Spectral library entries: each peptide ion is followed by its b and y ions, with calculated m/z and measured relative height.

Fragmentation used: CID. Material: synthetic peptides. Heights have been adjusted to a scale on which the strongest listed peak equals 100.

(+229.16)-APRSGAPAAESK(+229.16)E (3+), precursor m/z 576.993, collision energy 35
277.684 <13> = b3(2+)
301.207 <26> = b1
321.200 <5> = b4(2+)
349.711 <12> = b5(2+)
361.200 <1> = y4(2+)
385.230 <30> = b6(2+)
398.260 <9> = b2
432.237 <1> = y6(2+)
433.756 <15> = b7(2+)
469.274 <38> = b8(2+)
480.764 <54> = y7(2+)
504.793 <46> = b9(2+)
505.318 <52> = y2
516.282 <5> = y8(2+)
544.793 <23> = y9(2+)
554.361 <11> = b3
569.314 <59> = b10(2+)
588.309 <1> = y10(2+)
592.350 <100> = y3
612.830 <26> = b11(2+)
641.393 <1> = b4
666.359 <2> = y11(2+)
698.415 <8> = b5
714.886 <92> = y12(2+)
721.393 <60> = y4
769.452 <20> = b6
791.459 <10> = b12(2+)
792.430 <60> = y5
863.467 <18> = y6
866.505 <2> = b7
937.542 <10> = b8
960.520 <41> = y7
1008.579 <5> = b9
1031.557 <2> = y8
1088.578 <4> = y9
1137.621 <8> = b10
1175.611 <5> = y10
1224.653 <2> = b11

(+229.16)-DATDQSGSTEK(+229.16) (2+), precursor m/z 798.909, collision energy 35
345.197 <20> = b1
376.276 <18> = y1
416.234 <5> = b2
419.229 <2> = y6(2+)
483.259 <4> = y7(2+)
505.318 <3> = y2
517.282 <16> = b3
591.296 <3> = y9(2+)
606.366 <18> = y3
626.815 <3> = y10(2+)
632.309 <100> = b4
750.419 <61> = y5
760.367 <28> = b5
837.452 <14> = y6
847.399 <5> = b6
904.421 <2> = b7
965.510 <69> = y7
991.453 <9> = b8
1080.537 <7> = y8
1092.501 <6> = b9
1181.585 <4> = y9
1221.543 <17> = b10
1252.622 <15> = y10

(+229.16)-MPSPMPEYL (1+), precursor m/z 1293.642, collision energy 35
361.211 <3> = b1
458.263 <1> = b2
521.261 <38> = y4
545.295 <25> = b3
652.301 <3> = y5
749.354 <43> = y6
773.389 <74> = b5
836.386 <5> = y7
870.442 <1> = b6
933.439 <100> = y8
999.484 <44> = b7
1162.547 <76> = b8

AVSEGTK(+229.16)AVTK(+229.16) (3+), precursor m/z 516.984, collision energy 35
171.113 <1> = b2
258.145 <2> = b3
376.276 <19> = y1
387.187 <10> = b4
444.209 <4> = b5
451.761 <35> = b7(2+)
477.323 <100> = y2
487.279 <56> = b8(2+)
502.847 <9> = y5(2+)
536.814 <78> = b9(2+)
545.257 <2> = b6
553.371 <4> = y6(2+)
576.392 <24> = y3
581.882 <10> = y7(2+)
587.337 <11> = b10(2+)
646.403 <5> = y8(2+)
647.429 <33> = y4
689.919 <7> = y9(2+)

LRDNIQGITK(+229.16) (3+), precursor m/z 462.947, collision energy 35
239.165 <8> = y2(2+)
270.192 <1> = b2
295.707 <8> = y3(2+)
306.677 <5> = b5(2+)
324.218 <5> = y4(2+)
370.706 <30> = b6(2+)
376.276 <54> = y1
385.219 <6> = b3
388.247 <11> = y5(2+)
399.217 <10> = b7(2+)
444.789 <70> = y6(2+)
455.759 <60> = b8(2+)
477.323 <100> = y2
499.262 <3> = b4
501.811 <1> = y7(2+)
506.283 <41> = b9(2+)
559.324 <1> = y8(2+)
590.407 <3> = y3
612.346 <9> = b5
647.429 <18> = y4
740.405 <10> = b6
797.426 <7> = b7
910.510 <2> = b8